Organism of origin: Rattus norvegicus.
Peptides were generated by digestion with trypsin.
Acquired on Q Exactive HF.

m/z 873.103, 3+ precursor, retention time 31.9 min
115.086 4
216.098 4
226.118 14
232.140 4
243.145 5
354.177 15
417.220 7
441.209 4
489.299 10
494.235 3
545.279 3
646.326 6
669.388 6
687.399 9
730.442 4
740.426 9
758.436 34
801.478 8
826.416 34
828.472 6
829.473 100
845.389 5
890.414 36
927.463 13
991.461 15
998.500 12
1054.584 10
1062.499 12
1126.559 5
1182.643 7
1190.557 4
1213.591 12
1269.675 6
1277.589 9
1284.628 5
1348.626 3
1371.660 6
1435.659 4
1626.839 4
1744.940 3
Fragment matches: y2 = 232.140, y4 = 417.220, y5 = 545.279, y6 = 646.326, y8 = 890.414, y9 = 991.461, y10 = 1062.499, y11 = 1190.557, y12 = 1277.589, y13 = 1348.626, y14 = 1435.659, b2 = 489.299, b4 = 687.399, b5 = 758.436, b6 = 829.473, b8 = 1054.584, b9 = 1182.643, b10 = 1269.675, b14 = 1626.839, y8-64 = 826.416, y9-64 = 927.463, y10-64 = 998.500, y11-64 = 1126.559, y12-64 = 1213.591, y13-64 = 1284.628, y14-64 = 1371.660, b4-18 = 669.388, b5-18 = 740.426, a5 = 730.442, a6 = 801.478, internal-QS = 216.098, internal-PQ = 226.118, internal-PQQ = 354.177, internal-PQQS = 441.209
Rank 1: [+304.2071]-PSPTAAPQQSASQATPM[+15.9949]TQGQGR (likely, 70%); or [+304.2071]-PSPTAAPQQSASQATP[+15.9949]MTQGQGR (unlikely, 30%)
Localization is not certain.
Protein: Synapsin-1 (Syn1, P09951)
Location: 507-529
Taxon: Rattus norvegicus
Neutral mass: 2616.287 Da